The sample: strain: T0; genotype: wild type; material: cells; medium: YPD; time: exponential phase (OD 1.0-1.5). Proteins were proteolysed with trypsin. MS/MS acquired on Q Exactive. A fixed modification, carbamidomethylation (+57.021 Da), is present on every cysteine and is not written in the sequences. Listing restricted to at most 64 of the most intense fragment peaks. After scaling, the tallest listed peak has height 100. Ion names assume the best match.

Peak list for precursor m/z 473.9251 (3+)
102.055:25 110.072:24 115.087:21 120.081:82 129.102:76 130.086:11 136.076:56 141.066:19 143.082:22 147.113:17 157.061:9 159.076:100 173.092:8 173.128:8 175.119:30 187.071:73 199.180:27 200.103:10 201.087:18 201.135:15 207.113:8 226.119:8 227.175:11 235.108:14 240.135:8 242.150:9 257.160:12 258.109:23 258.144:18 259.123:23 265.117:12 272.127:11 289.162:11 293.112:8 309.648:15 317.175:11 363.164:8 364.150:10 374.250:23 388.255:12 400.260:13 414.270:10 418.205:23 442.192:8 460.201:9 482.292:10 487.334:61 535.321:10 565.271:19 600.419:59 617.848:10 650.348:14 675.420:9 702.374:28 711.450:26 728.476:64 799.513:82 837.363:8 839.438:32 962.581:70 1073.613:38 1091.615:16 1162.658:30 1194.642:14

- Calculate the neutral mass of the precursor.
  First m/z − 1.00728, then × 3: 1418.753 Da.

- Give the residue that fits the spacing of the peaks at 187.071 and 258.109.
  Taking the difference yields 71.038, in agreement with alanine (A), residue mass 71.037.

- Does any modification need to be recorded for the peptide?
  No modification to report.

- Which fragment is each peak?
  y1 +R	175.119
y3 +AK	374.250
y4 +L	487.334
y5 +L	600.419
y6 +Q	728.476
y7 +A	799.513
y7^2+	400.260
y8 +Y	962.581
y9 +E	1091.615
y10 +A	1162.658
b2 +DA	187.071
b3 +A	258.109
y6-17	711.450
y9-18	1073.613
a2	159.076
internal-AA-28	115.087
internal-AA	143.082
internal-AE-28	173.092
internal-LL-28	199.180
internal-AQ	200.103
internal-AE	201.087
internal-YA-28	207.113
internal-LL	227.175
internal-YA	235.108
internal-QL	242.150
internal-EY-28	265.117
internal-EY	293.112
internal-YAQ	363.164
internal-AEY	364.150
immonium E	102.055
immonium Y	136.076

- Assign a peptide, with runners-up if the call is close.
  DAAAEYAQLLAKR 0.99

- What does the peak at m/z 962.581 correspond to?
  At m/z 962.581 the ion is y8, which denotes the last 8 residues (YAQLLAKR), charge 1+.

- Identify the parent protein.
  Small ribosomal subunit protein eS6 (RPS6A, A0A1D8PL99), residues 203 to 215.

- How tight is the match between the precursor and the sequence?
  The computed m/z is 473.9245; the error is therefore +1.2 ppm.

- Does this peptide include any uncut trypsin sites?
  The missed-cleavage count is 1, with no cut after K12.